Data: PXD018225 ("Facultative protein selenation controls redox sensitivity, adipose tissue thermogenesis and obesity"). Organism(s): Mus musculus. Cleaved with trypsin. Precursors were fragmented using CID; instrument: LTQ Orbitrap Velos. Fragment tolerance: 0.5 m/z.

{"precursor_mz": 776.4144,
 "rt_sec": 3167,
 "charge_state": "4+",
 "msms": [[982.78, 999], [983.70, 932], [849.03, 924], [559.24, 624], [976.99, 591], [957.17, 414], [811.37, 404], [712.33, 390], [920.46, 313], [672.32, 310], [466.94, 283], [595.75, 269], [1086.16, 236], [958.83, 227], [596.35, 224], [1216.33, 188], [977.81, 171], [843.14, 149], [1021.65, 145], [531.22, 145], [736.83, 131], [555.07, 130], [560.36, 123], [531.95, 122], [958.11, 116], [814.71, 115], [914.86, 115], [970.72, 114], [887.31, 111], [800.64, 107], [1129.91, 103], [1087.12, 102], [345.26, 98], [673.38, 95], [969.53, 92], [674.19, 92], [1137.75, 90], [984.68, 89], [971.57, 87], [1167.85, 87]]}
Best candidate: (+229.16)-DVDLPAENC(+125.05)EK(+229.16)DEESLSLK(+229.16)R
ID confidence: very strong, 99%
Chemical formula: C124[13C]12H223N30[15N]3O46S
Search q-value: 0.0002
Protein match: Multiple PDZ domain protein (Mpdz, Q8VBX6)
Neutral mass: 3101.628 Da
Matched peaks:
  345.26 b1
  466.94 y6(2+)
  531.22 a3 or y7(2+)
  555.07 y10(3+)
  559.24 b3
  560.36 b3 iso1
  595.75 y8(2+)
  672.32 b4
  673.38 b4 iso1
  811.37 y16(3+)
  849.03 y17(3+)
  920.46 y19(3+)
  957.17 b12(2+)
  969.53 b7
  976.99 b19(3+)
  1021.65 b13(2+)
  1086.16 b14(2+)
  1129.91 b15(2+)
  1167.85 y15(2+)
  1216.33 y16(2+)